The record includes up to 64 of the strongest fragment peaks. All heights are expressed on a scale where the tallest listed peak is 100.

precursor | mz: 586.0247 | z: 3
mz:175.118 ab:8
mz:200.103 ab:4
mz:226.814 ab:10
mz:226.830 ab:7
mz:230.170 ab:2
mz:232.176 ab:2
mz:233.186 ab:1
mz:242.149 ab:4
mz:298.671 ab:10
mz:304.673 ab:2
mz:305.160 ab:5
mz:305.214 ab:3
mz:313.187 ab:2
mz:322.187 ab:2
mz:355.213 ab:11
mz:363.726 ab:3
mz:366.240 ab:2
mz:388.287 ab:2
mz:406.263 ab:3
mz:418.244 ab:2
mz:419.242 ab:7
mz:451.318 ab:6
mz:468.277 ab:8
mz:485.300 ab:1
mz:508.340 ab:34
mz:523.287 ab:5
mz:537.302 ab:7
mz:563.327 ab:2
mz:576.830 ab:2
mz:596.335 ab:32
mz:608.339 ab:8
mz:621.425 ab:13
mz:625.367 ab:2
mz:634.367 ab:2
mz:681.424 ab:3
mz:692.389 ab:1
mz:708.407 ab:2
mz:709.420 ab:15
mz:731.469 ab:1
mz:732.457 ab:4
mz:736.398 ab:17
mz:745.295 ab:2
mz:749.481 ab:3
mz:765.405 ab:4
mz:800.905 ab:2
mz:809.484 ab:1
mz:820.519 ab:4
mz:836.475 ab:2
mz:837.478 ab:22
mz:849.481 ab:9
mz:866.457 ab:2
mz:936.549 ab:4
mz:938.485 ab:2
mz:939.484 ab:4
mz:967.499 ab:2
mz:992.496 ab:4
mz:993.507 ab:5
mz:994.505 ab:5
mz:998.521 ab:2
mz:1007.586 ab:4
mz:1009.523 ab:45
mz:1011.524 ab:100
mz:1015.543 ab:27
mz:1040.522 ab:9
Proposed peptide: [TMTpro]-YQLQVAQLGK[TMTpro] [99%]
Calculated monoisotopic mass: 1755.0540 Da; Species: Bdellovibrio bacteriovorus; Observed mass: 1755.052 Da; Order not shown by the fragments: none
Fragment ions:
mz:175.118 ab:8 [unassigned]
mz:200.103 ab:4 [unassigned]
mz:226.814 ab:10 [unassigned]
mz:226.830 ab:7 [unassigned]
mz:230.170 ab:2 [unassigned]
mz:232.176 ab:2 [unassigned]
mz:233.186 ab:1 [unassigned]
mz:242.149 ab:4 [unassigned]
mz:298.671 ab:10 [unassigned]
mz:304.673 ab:2 [unassigned]
mz:305.160 ab:5 [unassigned]
mz:305.214 ab:3 [cleaved tag]
mz:313.187 ab:2 [AQL internal]
mz:322.187 ab:2 [unassigned]
mz:355.213 ab:11 [unassigned]
mz:363.726 ab:3 [unassigned]
mz:366.240 ab:2 [unassigned]
mz:388.287 ab:2 [unassigned]
mz:406.263 ab:3 [unassigned]
mz:418.244 ab:2 [unassigned]
mz:419.242 ab:7 [unassigned]
mz:451.318 ab:6 [y1]
mz:468.277 ab:8 [b1]
mz:485.300 ab:1 [unassigned]
mz:508.340 ab:34 [y2]
mz:523.287 ab:5 [unassigned]
mz:537.302 ab:7 [unassigned]
mz:563.327 ab:2 [unassigned]
mz:576.830 ab:2 [unassigned]
mz:596.335 ab:32 [b2]
mz:608.339 ab:8 [unassigned]
mz:621.425 ab:13 [y3]
mz:625.367 ab:2 [unassigned]
mz:634.367 ab:2 [unassigned]
mz:681.424 ab:3 [a3]
mz:692.389 ab:1 [b3-NH3]
mz:708.407 ab:2 [unassigned]
mz:709.420 ab:15 [b3]
mz:731.469 ab:1 [y4-H2O]
mz:732.457 ab:4 [y4-NH3]
mz:736.398 ab:17 [unassigned]
mz:745.295 ab:2 [unassigned]
mz:749.481 ab:3 [y4]
mz:765.405 ab:4 [unassigned]
mz:800.905 ab:2 [unassigned]
mz:809.484 ab:1 [a4]
mz:820.519 ab:4 [y5]
mz:836.475 ab:2 [unassigned]
mz:837.478 ab:22 [b4]
mz:849.481 ab:9 [unassigned]
mz:866.457 ab:2 [unassigned]
mz:936.549 ab:4 [b5]
mz:938.485 ab:2 [unassigned]
mz:939.484 ab:4 [unassigned]
mz:967.499 ab:2 [unassigned]
mz:992.496 ab:4 [unassigned]
mz:993.507 ab:5 [unassigned]
mz:994.505 ab:5 [unassigned]
mz:998.521 ab:2 [unassigned]
mz:1007.586 ab:4 [b6]
mz:1009.523 ab:45 [unassigned]
mz:1011.524 ab:100 [unassigned]
mz:1015.543 ab:27 [unassigned]
mz:1040.522 ab:9 [unassigned]

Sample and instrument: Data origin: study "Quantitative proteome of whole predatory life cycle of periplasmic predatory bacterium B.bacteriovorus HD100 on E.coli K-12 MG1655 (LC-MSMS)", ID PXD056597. Organism: Bdellovibrio bacteriovorus HD100. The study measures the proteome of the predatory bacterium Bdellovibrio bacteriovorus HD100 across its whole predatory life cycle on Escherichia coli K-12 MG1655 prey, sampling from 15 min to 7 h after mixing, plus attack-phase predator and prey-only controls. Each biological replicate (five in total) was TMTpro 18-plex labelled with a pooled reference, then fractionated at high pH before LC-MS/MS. The protein sample was treated with trypsin for digestion. Mass spectrometer: Orbitrap Fusion Lumos.